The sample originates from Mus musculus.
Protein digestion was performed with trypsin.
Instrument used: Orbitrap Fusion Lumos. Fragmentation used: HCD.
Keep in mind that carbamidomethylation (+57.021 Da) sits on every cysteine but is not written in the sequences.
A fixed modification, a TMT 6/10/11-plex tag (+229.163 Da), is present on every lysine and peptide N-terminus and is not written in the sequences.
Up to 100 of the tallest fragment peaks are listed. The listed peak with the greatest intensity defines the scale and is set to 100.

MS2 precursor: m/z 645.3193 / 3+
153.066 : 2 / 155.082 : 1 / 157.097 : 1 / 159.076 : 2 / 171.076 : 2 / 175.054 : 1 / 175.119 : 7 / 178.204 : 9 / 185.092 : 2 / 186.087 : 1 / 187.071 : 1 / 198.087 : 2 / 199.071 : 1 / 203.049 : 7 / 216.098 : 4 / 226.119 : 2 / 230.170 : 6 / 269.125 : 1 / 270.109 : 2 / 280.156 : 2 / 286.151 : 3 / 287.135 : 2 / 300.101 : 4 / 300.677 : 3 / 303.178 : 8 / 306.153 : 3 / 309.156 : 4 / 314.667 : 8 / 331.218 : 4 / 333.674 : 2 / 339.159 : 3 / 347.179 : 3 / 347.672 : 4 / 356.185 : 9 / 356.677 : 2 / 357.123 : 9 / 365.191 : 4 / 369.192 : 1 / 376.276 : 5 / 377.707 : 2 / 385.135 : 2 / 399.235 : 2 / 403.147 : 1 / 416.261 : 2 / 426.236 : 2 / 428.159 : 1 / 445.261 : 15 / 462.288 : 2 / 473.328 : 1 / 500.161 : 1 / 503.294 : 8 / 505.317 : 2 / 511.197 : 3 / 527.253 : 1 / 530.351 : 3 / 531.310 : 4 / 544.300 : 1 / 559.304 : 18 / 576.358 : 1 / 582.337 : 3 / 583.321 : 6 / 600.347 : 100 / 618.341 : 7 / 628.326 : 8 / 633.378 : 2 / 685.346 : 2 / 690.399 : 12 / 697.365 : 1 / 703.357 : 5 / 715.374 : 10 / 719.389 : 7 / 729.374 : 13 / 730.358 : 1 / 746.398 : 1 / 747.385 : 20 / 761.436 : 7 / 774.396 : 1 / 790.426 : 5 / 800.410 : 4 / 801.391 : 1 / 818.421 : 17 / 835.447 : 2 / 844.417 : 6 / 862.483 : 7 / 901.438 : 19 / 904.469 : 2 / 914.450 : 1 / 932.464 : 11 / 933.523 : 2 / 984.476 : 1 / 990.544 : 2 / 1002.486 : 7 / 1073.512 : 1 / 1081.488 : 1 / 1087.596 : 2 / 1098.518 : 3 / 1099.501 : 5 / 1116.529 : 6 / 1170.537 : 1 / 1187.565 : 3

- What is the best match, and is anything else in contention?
  TNNSTANTGEDPSLQR
Confidence in the match: 99%

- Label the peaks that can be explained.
  175.12 y1 +R
303.18 y2 +Q
416.26 y3 +L
503.29 y4 +S
600.35 y5 +P
300.68 y5++
715.37 y6 +D
844.42 y7 +E
901.44 y8 +G
1002.49 y9 +T
1116.53 y10 +N
1187.57 y11 +A
331.22 b1 +T
445.26 b2 +N
559.30 b3 +N
747.39 b5 +ST
818.42 b6 +A
932.46 b7 +N
286.15 y2-NH3
399.24 y3-NH3
582.34 y5-H2O
583.32 y5-NH3
697.37 y6-H2O
984.48 y9-H2O
1098.52 y10-H2O
1099.50 y10-NH3
1170.54 y11-NH3
628.33 b4-H2O
729.37 b5-H2O
730.36 b5-NH3
800.41 b6-H2O
801.39 b6-NH3
914.45 b7-H2O
1073.51 b9-NH3
531.31 a3
719.39 a5
790.43 a6
904.47 a7
157.10 internal PS-CO
159.08 internal TG
185.09 internal PS
186.09 internal AN
187.07 internal GE
198.09 internal NT-H2O
216.10 internal NT
269.13 internal TAN-H2O
287.14 internal TAN
403.15 internal TGED
426.24 internal PSLQ
230.17 whole tag

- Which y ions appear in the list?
  y1, y2, y3, y4, y5, y6, y7, y8, y9, y10 and y11.